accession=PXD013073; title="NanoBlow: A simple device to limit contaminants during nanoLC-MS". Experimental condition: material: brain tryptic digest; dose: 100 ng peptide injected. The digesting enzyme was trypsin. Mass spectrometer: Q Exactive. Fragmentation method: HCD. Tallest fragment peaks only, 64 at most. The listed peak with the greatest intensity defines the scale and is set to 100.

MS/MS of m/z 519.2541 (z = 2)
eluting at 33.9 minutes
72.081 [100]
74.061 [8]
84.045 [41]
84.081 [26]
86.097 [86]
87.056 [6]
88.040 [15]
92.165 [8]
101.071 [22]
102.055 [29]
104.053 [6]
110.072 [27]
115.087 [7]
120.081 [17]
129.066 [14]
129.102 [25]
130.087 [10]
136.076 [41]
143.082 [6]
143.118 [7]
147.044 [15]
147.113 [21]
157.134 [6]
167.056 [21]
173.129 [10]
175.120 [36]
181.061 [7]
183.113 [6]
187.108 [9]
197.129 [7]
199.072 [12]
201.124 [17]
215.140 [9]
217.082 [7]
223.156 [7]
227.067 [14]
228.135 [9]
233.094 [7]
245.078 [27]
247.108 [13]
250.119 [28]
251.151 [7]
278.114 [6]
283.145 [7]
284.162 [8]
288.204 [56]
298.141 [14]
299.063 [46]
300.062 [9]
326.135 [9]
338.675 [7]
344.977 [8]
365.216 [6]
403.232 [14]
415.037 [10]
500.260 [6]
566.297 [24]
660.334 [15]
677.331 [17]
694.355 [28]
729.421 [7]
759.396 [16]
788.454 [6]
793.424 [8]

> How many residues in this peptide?
Residues: 8.

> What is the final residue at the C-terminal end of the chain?
Arginine, written R.

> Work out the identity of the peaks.
175.120  y1
288.204  y2
403.232  y3
566.297  y4
694.355  y5
793.424  y6
245.078  b2
677.331  y5-NH3
338.675  y5-H2O^2
227.067  b2-H2O
326.135  b3-H2O
102.055  a1
217.082  a2
228.135  internal VQ
72.081  V immonium
84.045  E-H2O immonium
86.097  L/I immonium
88.040  D immonium
101.071  Q immonium
136.076  Y immonium

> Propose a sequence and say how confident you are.
EDVQYDLR, 0.99

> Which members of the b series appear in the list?
b2.